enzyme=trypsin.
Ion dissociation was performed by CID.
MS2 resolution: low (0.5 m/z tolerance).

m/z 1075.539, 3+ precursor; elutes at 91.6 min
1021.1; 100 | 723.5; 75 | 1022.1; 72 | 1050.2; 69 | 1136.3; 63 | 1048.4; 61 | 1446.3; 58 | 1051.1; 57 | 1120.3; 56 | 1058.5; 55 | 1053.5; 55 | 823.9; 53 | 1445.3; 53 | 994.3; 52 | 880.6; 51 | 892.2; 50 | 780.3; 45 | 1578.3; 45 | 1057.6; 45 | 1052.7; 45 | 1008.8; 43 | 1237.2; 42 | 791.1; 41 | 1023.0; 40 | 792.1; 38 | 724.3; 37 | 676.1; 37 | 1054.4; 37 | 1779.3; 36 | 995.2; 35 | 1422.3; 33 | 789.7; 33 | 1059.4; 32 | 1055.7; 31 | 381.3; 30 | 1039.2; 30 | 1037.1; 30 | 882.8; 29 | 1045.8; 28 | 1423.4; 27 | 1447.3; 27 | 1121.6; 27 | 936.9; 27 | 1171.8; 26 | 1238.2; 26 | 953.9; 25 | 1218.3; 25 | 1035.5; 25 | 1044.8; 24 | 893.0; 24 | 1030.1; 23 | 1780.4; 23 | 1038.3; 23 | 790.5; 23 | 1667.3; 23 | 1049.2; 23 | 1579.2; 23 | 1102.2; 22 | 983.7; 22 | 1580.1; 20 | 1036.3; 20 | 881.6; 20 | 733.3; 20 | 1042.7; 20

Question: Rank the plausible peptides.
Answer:
- YNYGQAGEALGLDLLSNPDLVETDPVVSFK	99%

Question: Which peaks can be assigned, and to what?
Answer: y6 at 676.1, b14^2 at 733.3, b15^2 at 789.7, y7 at 791.1, y15^2 at 823.9, y16^2 at 880.6, y8 at 892.2, y8+i at 893.0, y17^2 at 936.9, b9 at 953.9, y18^2 at 994.3, y9 at 1021.1, y9+i at 1022.1, b20^2 at 1052.7, b21^2 or y10-18 at 1102.2, y10 at 1120.3, y21^2 at 1136.3, y22^2 at 1171.8, b12 at 1237.2, b12+i at 1238.2, b27^2 at 1422.3, b15 at 1578.3, b15+i at 1579.2

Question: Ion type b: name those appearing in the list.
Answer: b9, b12, b14, b15, b20 and b27.

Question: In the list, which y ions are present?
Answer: y6, y7, y8, y9, y10, y15, y16, y17, y18, y21 and y22.